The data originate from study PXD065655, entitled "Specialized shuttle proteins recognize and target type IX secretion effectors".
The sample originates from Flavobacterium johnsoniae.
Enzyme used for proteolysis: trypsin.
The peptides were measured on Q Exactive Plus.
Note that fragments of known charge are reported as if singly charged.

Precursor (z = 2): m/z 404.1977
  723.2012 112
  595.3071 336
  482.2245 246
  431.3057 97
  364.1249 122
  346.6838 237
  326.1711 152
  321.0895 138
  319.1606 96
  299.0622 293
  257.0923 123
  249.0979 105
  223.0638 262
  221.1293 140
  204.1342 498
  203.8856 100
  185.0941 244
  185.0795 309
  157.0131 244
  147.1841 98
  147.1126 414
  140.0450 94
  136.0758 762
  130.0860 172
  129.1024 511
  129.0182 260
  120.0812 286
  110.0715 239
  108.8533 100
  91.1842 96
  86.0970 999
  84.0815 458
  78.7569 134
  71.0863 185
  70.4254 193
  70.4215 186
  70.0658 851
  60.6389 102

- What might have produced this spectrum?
  1. DPLYN(deam)GK [firm]

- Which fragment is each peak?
  P immonium 70.0658, K-NH3 immonium 84.0815, L/I immonium 86.0970, y1-H2O 129.1024, y1-NH3 130.0860, Y immonium 136.0758, y1 147.1126, a2 185.0941, y2 204.1342, y3 319.1606, b3 326.1711, y6(2+) 346.6838, y4 482.2245, y5 595.3071

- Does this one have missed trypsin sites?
  It has none.

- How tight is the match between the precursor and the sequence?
  Against the calculated m/z of 404.1978, the error is -0.2 ppm.

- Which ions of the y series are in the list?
  y1, y2, y3, y4, y5 and y6.